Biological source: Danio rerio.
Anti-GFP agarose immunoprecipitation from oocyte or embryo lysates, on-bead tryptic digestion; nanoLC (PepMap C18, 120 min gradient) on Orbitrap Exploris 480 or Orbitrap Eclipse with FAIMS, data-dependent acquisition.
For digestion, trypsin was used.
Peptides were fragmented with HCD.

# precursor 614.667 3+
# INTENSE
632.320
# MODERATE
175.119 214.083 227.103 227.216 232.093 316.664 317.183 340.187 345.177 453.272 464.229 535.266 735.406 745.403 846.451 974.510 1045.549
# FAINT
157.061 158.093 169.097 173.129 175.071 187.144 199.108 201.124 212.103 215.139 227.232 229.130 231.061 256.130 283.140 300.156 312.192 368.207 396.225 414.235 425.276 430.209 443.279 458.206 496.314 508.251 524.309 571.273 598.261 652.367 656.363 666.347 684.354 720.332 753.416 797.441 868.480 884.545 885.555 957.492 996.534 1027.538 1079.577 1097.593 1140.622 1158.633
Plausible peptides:
- SSGLPEILAQTIPASMAR, probability 99%
Elemental formula: C79H136N22O26S
Theoretical neutral mass: 1840.9717 Da
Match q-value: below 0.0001
Observed mass: 1840.979 Da
Order taken from the database: P5-E6, S15-A17
Annotation: 175.119 = y1 | 464.229 = y4 | 535.266 = y5 | 632.320 = y6 | 316.664 = y6++ | 745.403 = y7 | 846.451 = y8 | 974.510 = y9 | 1045.549 = y10 | 1158.633 = y11 | 175.071 = b2 | 232.093 = b3 | 345.177 = b4 | 571.273 = b6 | 684.354 = b7 | 797.441 = b8 | 868.480 = b9 | 996.534 = b10 | 1097.593 = b11 | 158.093 = y1-NH3 | 229.130 = y2-NH3 | 957.492 = y9-NH3 | 1027.538 = y10-H2O | 1140.622 = y11-H2O | 157.061 = b2-H2O | 214.083 = b3-H2O | 666.347 = b7-H2O | 1079.577 = b11-H2O | 317.183 = a4 | 656.363 = a7 | 169.097 = int PA | 187.144 = int TI-CO | 199.108 = int PE-CO | 215.139 = int TI | 227.103 = int PE | 256.130 = int PAS | 312.192 = int TIP | 340.187 = int LPE | 414.235 = int LAQT | 453.272 = int LPEI | 458.206 = int PASMA | 524.309 = int PEILA | 652.367 = int PEILAQ